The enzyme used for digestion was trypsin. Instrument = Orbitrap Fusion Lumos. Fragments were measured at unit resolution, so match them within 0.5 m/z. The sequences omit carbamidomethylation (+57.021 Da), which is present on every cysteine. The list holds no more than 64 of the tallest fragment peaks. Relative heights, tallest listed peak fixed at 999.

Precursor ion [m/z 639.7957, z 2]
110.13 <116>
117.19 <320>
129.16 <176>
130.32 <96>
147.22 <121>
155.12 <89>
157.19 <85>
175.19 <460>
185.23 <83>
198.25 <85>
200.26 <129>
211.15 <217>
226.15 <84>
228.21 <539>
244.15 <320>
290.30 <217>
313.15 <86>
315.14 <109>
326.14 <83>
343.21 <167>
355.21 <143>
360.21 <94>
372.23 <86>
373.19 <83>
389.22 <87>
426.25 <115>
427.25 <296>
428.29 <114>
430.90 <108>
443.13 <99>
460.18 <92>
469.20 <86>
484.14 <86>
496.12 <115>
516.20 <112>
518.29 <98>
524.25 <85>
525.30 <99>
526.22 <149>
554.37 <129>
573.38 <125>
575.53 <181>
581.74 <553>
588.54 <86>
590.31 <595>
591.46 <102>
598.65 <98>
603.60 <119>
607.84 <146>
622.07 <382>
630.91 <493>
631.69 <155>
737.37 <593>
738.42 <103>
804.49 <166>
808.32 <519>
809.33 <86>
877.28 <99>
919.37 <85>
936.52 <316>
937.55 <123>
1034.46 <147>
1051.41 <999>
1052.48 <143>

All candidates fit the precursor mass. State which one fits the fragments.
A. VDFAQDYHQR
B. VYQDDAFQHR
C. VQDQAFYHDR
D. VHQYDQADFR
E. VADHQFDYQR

Candidate C. The matched b and y ions number 3 for A, 2 for B, 12 for C, 2 for D and 5 for E.

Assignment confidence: 99%
Labelled peaks:
y(1): 175.19
y(2): 290.30
y(3): 427.25
y(4): 590.31
y(5): 737.37
y(6): 808.32
y(7): 936.52
y(8): 1051.41
b(2): 228.21
b(3): 343.21
y(1)-H2O: 157.19
y(8)-NH3: 1034.46
b(2)-NH3: 211.15
b(3)-NH3: 326.14
b(5)-H2O: 524.25
b(5)-NH3: 525.30
a(2): 200.26
a(3): 315.14
precursor-H2O++: 630.91
imm H: 110.13
y(3) isotope: 428.29
y(4) isotope: 591.46
y(5) isotope: 738.42
y(6) isotope: 809.33
y(7) isotope: 937.55
y(8) isotope: 1052.48